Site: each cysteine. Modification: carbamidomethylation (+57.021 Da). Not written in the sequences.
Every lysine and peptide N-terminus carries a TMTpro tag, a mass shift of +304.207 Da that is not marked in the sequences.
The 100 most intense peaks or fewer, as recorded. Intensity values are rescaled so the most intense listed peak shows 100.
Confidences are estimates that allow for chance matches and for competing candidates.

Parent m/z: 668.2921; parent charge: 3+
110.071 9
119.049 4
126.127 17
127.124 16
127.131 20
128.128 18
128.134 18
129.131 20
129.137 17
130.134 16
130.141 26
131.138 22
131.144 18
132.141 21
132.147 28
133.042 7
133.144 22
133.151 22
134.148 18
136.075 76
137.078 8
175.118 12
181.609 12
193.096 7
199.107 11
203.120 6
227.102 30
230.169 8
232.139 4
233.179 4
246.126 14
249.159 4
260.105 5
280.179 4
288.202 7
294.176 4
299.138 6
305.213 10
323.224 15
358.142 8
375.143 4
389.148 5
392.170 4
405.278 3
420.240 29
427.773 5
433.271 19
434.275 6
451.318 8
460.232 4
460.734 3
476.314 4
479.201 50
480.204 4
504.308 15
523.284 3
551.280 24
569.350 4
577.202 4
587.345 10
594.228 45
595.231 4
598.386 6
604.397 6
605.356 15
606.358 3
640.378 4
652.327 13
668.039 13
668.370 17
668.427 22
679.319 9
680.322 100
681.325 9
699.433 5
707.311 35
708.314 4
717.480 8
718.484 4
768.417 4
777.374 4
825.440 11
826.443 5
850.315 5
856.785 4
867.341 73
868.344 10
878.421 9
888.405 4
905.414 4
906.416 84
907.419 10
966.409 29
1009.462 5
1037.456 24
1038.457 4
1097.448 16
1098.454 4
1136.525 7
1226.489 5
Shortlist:
  DMEPEMVCIDSCGR	99%
Formula: C73[13C]7H132N20[15N]2O29S4
Monoisotopic mass: 2001.8589 Da
Matched intensity: 72%
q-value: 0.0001
Organism: Homo sapiens
Stretches of unproven order: none
Assignments:
175.118	y1
232.139	y2
392.170	y3
479.201	y4
594.228	y5
707.311	y6
867.341	y7
966.409	y8
1097.448	y9
1226.489	y10
420.240	b1
551.280	b2
680.322	b3
777.374	b4
906.416	b5
1037.456	b6
1136.525	b7
375.143	y3-17
577.202	y5-17
850.315	y7-17
888.405	b5-18
523.284	a2
652.327	a3
878.421	a5
1009.462	a6
199.107	EP-28 internal
227.102	EP internal
260.105	VC internal
358.142	MEP internal
389.148	CID internal
133.042	immonium C(cam)
305.213	intact tag
126.127	reporter
127.124	reporter
127.131	reporter
128.128	reporter
128.134	reporter
129.131	reporter
129.137	reporter
130.134	reporter
130.141	reporter
131.138	reporter
131.144	reporter
132.141	reporter
132.147	reporter
133.144	reporter
133.151	reporter
134.148	reporter
480.204	y4 M+1
595.231	y5 M+1
681.325	b3 M+1
708.314	y6 M+1
868.344	y7 M+1
907.419	b5 M+1
1038.457	b6 M+1
1098.454	y9 M+1

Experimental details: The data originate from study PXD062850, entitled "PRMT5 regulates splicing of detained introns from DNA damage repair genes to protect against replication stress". Derived from Homo sapiens. Sample details: material: Merkel cell carcinoma cells. Protease for the digest: trypsin. How were the spectra acquired? On Orbitrap Eclipse, using HCD.